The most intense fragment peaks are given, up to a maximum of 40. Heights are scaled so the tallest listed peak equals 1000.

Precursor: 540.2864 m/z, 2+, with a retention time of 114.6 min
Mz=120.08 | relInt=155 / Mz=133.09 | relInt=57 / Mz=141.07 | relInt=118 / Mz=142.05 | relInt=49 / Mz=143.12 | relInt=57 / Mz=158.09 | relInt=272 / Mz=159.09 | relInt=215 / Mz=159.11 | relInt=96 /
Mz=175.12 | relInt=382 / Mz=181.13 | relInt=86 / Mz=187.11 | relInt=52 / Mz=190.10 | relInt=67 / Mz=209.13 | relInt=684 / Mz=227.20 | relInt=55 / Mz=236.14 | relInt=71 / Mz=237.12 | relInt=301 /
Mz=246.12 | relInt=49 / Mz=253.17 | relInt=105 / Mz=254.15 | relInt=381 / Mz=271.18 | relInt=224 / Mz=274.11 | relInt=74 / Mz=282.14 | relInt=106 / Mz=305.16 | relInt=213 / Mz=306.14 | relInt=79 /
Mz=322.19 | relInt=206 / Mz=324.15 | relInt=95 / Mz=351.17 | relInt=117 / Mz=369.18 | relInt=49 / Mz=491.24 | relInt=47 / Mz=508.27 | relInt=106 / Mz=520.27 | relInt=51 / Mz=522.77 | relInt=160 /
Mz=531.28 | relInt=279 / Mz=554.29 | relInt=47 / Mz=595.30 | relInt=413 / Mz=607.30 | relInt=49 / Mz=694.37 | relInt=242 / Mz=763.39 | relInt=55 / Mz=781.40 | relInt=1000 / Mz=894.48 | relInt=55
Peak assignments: 120.08 -> imm. F | 158.09 -> a1 | 159.09 -> imm. W | 159.11 -> int SV-CO | 175.12 -> y1 | 187.11 -> int SV | 271.18 -> a2 | 282.14 -> b2-NH3 | 305.16 -> y2-NH3 | 322.19 -> y2 | 369.18 -> b3-NH3 | 491.24 -> y3-NH3 | 508.27 -> y3 | 531.28 -> parent-H2O(2+) | 554.29 -> b5-H2O | 595.30 -> y4 | 694.37 -> y5 | 763.39 -> y6-H2O | 781.40 -> y6 | 894.48 -> y7
Match: (+57.02)-QISVSWFR
Posterior probability: 85%
Mods: carbamidomethylation on the N-terminus; Mass error: +2.1 ppm; Backbone bonds with an ion: 7 of 7; Order not shown by the fragments: none

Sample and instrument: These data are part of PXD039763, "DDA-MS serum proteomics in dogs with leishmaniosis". Material from Canis lupus familiaris was analysed. Sample conditions: material: serum; extract: SCX elution 100 mM NH4HCO3. Digestion protease: trypsin. The experiment used Q Exactive as its mass spectrometer.